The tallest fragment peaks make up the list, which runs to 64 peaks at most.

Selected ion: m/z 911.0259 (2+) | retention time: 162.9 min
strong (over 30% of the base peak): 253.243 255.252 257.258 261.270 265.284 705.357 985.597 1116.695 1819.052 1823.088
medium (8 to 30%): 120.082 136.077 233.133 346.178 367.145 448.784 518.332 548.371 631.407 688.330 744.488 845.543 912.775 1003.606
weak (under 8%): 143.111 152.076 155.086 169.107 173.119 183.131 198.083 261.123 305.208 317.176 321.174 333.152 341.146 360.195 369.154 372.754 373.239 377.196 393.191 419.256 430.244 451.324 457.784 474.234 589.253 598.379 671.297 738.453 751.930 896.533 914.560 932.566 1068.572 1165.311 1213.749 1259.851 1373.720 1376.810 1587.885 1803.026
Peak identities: 136.077 is imm(Y); 346.178 is y3+; 419.256 is b1+; 474.234 is int. PYVN; 518.332 is b2+; 631.407 is b3+; 688.330 is y6-NH3+; 705.357 is y6+; 744.488 is b4+; 845.543 is b5+; 914.560 is b6-H2O+; 932.566 is b6+; 985.597 is b7-H2O+; 1003.606 is b7+; 1116.695 is b8+; 1213.749 is b9+; 1376.810 is b10+
First choice: [+304.2071]-NVLITSALPYVNNV
Reliability: confident
Not ruled out: none found
PTMs: a TMTpro tag on the N-terminus
Mass error: +0.2 ppm
Intensity explained: 31%
From protein: Methionine--tRNA ligase, cytoplasmic (Mars1, G3HW44)
Species: Cricetulus griseus
Precursor neutral mass: 1820.037 Da

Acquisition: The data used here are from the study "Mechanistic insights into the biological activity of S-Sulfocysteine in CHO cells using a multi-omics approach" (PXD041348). This sample is of Cricetulus griseus origin. Digestion: trypsin. Which instrument? timsTOF Pro.